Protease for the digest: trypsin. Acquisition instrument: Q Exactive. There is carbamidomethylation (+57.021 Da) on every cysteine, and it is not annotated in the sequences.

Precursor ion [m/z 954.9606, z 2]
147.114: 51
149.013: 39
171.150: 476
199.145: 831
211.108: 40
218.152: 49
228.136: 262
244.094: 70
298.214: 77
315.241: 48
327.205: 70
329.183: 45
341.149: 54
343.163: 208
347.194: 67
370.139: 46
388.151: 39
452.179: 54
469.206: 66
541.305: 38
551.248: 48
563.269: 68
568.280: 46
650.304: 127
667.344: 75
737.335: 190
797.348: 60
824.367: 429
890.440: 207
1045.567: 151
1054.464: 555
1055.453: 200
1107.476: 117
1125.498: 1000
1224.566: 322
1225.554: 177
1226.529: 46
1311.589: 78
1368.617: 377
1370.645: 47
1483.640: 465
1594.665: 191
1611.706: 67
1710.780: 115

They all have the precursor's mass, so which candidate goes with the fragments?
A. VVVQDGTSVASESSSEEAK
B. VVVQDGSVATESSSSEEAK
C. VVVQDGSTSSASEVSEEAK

B, VVVQDGSVATESSSSEEAK. Series b and y, matched ions: 14 for A, 18 for B and 13 for C.

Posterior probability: 0.99
Fragment assignments: y1 at 147.114, a2 at 171.150, b2 at 199.145, y2 at 218.152, VQ internal at 228.136, QD internal at 244.094, b3 at 298.214, VVQ internal at 327.205, y3-H2O at 329.183, VQD internal at 343.163, y3 at 347.194, QDGS internal at 388.151, b5 at 541.305, y5 at 563.269, y6 at 650.304, b7-H2O at 667.344, y7 at 737.335, y16-H2O^2 at 797.348, y8 at 824.367, y10 at 1054.464, y11-H2O at 1107.476, y11 at 1125.498, y12 at 1224.566, y13 at 1311.589, y14 at 1368.617, y15 at 1483.640, y16-NH3 at 1594.665, y16 at 1611.706, y17 at 1710.780